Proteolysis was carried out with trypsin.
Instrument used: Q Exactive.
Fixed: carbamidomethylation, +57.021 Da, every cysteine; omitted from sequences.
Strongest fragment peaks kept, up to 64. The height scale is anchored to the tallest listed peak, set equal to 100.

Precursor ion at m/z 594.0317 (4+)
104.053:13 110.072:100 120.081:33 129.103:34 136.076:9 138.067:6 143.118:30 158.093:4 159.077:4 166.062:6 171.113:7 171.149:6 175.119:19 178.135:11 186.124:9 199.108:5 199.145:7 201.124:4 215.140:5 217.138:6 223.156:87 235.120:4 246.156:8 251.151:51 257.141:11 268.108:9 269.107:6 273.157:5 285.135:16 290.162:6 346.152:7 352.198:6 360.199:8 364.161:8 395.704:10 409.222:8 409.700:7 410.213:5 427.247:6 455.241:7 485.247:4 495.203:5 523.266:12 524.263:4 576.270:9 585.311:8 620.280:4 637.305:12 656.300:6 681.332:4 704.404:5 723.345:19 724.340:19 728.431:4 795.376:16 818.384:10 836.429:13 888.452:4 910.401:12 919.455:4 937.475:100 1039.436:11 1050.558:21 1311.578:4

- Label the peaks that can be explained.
  175.119 y1, 246.156 y2, 409.222 y3, 523.266 y4, 637.305 y5, 724.340 y6, 795.376 y7, 910.401 y8, 1039.436 y9, 1311.578 y12, 656.300 y12^2, 171.113 b2, 455.241 b4, 681.332 b6, 818.384 b7, 409.700 b7^2, 158.093 y1-NH3, 620.280 y5-NH3, 723.345 b13-H2O^2, 143.118 a2, 427.247 a4, 159.077 int. AS, 186.124 int. GK, 201.124 int. IS, 235.120 int. HP, 257.141 int. FH-CO, 269.107 int. HM, 273.157 int. SGK, 285.135 int. FH, 346.152 int. HPE-H2O, 364.161 int. HPE, 495.203 int. PEHM, 104.053 immonium M, 110.072 immonium H, 120.081 immonium F, 136.076 immonium Y

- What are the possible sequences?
  GLFHPEHMISGKEDASNNYAR
Chance of being right: 99%
Other possibilities: nothing close

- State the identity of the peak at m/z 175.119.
  The identity of the m/z 175.119 peak is y1: the last residue (R), charge 1+.